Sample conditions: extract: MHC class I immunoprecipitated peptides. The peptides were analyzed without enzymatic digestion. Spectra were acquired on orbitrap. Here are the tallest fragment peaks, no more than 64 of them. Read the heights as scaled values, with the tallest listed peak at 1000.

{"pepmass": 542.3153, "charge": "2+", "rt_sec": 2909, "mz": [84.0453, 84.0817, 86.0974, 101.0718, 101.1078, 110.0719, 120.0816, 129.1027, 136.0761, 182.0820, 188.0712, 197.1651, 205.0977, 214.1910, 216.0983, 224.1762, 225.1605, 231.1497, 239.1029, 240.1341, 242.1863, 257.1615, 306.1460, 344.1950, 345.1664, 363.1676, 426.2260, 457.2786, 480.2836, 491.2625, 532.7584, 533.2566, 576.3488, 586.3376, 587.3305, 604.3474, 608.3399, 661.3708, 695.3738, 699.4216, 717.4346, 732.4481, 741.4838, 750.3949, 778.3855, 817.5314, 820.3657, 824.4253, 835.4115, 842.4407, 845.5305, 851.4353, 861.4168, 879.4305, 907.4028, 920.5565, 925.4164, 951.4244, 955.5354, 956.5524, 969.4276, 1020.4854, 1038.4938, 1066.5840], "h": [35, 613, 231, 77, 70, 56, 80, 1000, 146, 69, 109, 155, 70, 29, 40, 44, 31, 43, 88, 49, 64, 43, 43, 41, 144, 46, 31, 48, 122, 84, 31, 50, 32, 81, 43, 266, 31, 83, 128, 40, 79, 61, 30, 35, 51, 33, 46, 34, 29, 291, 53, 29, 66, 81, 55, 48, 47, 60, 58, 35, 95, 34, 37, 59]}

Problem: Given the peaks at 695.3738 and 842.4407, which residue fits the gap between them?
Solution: Delta = 147.0669; match: phenylalanine (F) (residue mass 147.0684).

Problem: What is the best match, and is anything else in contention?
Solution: KIFSQKLGY, 0.99

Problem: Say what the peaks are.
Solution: 84.0453 imm(Q-NH3); 84.0817 imm(K-NH3); 86.0974 imm(L/I); 101.0718 imm(Q); 101.1078 a1; 120.0816 imm(F); 136.0761 imm(Y); 182.0820 y1; 214.1910 a2; 224.1762 b2-H2O; 225.1605 b2-NH3; 239.1029 y2; 242.1863 b2; 344.1950 SQK internal; 363.1676 FSQ internal; 457.2786 SQKL internal; 480.2836 y4; 491.2625 FSQK internal; 576.3488 a5; 586.3376 b5-H2O; 587.3305 b5-NH3; 604.3474 b5; 608.3399 y5; 695.3738 y6; 732.4481 b6; 817.5314 a7; 824.4253 y7-H2O; 842.4407 y7; 845.5305 b7; 955.5354 y8

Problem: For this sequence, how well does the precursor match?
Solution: The computed m/z is 542.3135; the error is therefore +3.3 ppm.

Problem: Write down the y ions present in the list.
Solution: y1, y2, y4, y5, y6, y7 and y8.